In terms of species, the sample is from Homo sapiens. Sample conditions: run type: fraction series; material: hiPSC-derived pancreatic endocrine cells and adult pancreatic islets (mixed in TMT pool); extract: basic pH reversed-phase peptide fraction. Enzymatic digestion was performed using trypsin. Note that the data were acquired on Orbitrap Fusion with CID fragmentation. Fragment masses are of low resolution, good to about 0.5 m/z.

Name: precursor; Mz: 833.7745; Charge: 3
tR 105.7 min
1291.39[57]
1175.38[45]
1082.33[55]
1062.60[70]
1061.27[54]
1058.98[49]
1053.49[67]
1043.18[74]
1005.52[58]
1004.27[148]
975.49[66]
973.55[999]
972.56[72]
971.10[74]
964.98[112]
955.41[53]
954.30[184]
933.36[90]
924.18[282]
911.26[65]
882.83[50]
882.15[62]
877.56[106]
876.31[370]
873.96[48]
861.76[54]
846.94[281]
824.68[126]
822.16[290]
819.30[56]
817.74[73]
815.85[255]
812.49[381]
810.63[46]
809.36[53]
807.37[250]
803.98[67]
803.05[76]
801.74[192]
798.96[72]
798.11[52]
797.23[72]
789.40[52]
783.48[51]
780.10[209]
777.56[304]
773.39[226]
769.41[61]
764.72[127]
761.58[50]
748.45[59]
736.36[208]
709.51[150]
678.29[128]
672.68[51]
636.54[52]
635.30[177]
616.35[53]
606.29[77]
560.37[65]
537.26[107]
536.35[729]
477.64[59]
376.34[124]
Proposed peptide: (+229.16)-DGYIVVGAGNNQQFATVC(+57.02)K(+229.16), probability 99%
Mods: a TMT 6/10/11-plex tag on the N-terminus, carbamidomethylation on C18 and a TMT 6/10/11-plex tag on K19 | Explained intensity: 60% | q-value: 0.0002 | Protein's organism: Homo sapiens | Neutral mass: 2498.302 Da
Explained peaks: 376.34: y1, 536.35: y2, 635.30: y3, 736.36: y4, 807.37: y5, 954.30: y6, 748.45: y11++, 812.49: y13++, 678.29: b4, 777.56: b5, 876.31: b6, 933.36: b7, 1004.27: b8, 709.51: b12++, 773.39: b13++, 846.94: b14++, 1062.60: b18++, 789.40: y5-H2O, 924.18: b16-H2O++, 973.55: b17-H2O++, 955.41: y6 M+1